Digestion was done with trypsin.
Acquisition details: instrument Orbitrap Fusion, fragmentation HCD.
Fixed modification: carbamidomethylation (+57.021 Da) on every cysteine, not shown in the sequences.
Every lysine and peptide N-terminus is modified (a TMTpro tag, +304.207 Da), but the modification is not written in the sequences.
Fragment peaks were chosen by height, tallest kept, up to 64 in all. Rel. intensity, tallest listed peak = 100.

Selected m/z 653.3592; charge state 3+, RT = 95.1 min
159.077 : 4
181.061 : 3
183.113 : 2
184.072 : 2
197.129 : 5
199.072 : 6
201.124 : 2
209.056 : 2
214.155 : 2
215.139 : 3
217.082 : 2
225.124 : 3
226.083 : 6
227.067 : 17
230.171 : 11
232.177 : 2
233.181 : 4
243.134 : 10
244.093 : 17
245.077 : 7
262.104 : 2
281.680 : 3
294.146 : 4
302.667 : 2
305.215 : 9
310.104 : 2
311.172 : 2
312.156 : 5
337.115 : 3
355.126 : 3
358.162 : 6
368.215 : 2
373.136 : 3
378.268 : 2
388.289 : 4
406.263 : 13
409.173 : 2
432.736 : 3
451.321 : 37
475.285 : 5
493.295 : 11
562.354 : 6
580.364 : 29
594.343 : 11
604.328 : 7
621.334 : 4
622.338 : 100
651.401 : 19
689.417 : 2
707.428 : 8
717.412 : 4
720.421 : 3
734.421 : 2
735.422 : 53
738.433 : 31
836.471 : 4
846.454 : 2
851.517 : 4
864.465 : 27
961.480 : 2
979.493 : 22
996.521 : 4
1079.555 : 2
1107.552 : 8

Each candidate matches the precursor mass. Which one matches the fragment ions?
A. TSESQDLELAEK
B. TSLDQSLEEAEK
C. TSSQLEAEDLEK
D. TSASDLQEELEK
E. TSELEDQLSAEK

E, sequence TSELEDQLSAEK. Matched b and y ions per candidate: 6 for A, 5 for B, 4 for C, 4 for D and 12 for E.

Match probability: 99%
Fragment ions: 159.077 = int. SA, 183.113 = int. LS-18, 199.072 = int. SE-18, 201.124 = int. LS, 215.139 = int. EL-28, 217.082 = int. SE, 225.124 = int. EL-18, 227.067 = int. ED-18, 243.134 = int. EL, 244.093 = int. DQ, 245.077 = int. ED, 281.680 = y2-18^2, 305.215 = intact tag, 355.126 = int. EDQ-18, 358.162 = int. LED, 373.136 = int. EDQ, 378.268 = a1, 406.263 = b1, 451.321 = y1, 475.285 = b2-18, 493.295 = b2, 562.354 = y2-18, 580.364 = y2, 594.343 = a3, 604.328 = b3-18, 622.338 = b3, 651.401 = y3, 707.428 = a4, 717.412 = b4-18, 720.421 = y4-18, 735.422 = b4, 738.433 = y4, 836.471 = a5, 846.454 = b5-18, 851.517 = y5, 864.465 = b5, 961.480 = b6-18, 979.493 = b6, 1079.555 = a7, 1107.552 = b7